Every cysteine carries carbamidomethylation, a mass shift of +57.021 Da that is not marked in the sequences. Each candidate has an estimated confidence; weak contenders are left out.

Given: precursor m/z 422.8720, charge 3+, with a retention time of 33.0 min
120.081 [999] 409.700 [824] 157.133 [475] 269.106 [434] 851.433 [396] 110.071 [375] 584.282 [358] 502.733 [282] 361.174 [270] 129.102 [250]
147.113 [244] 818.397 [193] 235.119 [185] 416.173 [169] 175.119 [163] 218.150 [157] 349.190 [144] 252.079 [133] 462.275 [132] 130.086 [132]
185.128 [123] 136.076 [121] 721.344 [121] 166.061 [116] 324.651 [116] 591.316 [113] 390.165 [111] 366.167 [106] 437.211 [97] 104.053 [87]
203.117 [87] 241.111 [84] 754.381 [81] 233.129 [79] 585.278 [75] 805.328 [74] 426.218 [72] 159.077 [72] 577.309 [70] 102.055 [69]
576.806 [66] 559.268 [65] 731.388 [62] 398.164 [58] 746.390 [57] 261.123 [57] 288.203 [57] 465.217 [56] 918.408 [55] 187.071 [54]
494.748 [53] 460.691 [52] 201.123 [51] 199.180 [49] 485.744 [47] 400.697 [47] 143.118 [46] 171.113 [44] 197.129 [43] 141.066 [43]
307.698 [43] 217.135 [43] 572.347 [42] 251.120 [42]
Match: FMHPYELMAK [99%]
Modified residues: none
Theoretical neutral mass: 1265.5937 Da
Precursor mass error: +0.4 ppm
Explained intensity: 43%
Cleavages seen: 8 of 9
Neutral mass: 1265.594 Da
Specificity: one end was not made by the enzyme
Residues whose order the peaks leave open: F1-M2
Annotated peaks: 102.055 is E immonium, 104.053 is M immonium, 110.071 is H immonium, 120.081 is F immonium, 129.102 is y1-H2O, 130.086 is y1-NH3, 136.076 is Y immonium, 147.113 is y1, 201.123 is y2-NH3, 218.150 is y2, 251.120 is a2, 349.190 is y3, 390.165 is int(PYE), 398.164 is b3-H2O, 416.173 is b3, 426.218 is y7 2+, 462.275 is y4, 485.744 is y8-H2O 2+, 494.748 is y8 2+, 591.316 is y5, 754.381 is y6, 805.328 is b6, 851.433 is y7, 918.408 is b7

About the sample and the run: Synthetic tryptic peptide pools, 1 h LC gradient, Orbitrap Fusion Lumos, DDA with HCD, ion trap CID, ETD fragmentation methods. Conditions of this sample: run type: standard; material: synthetic tryptic peptide pool. Fragmentation used: HCD. The peptides are synthetic standards.